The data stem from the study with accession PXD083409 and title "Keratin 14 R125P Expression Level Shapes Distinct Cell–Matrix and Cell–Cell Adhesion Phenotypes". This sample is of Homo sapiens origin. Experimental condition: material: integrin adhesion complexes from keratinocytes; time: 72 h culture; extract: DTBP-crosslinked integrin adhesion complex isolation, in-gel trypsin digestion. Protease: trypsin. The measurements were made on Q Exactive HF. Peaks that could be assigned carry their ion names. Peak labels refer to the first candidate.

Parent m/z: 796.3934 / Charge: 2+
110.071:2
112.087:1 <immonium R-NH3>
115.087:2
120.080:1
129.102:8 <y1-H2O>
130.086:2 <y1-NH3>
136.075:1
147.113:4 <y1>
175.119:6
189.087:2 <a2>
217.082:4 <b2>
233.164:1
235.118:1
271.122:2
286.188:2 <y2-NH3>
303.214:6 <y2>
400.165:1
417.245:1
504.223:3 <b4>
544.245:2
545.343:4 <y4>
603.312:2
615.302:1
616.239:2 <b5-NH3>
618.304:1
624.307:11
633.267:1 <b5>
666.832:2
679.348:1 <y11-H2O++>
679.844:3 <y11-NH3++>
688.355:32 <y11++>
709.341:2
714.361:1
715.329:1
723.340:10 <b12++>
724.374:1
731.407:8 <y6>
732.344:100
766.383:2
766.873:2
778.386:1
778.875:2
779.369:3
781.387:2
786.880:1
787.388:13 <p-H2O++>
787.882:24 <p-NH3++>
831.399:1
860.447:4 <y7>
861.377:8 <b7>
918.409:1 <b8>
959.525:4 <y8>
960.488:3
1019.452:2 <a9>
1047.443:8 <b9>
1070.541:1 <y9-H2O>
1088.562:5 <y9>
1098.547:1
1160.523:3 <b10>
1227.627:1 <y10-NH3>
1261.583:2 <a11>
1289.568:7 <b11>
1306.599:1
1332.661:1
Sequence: SEMREVEGELERK
Assignment confidence: 99%
Mods: none
Elemental formula: C64H110N20O25S
Mass error: +3.2 ppm
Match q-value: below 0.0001
Source protein: Laminin subunit gamma-2 (LAMC2, Q13753)
Residues: 1051-1063
Measured neutral mass: 1590.772 Da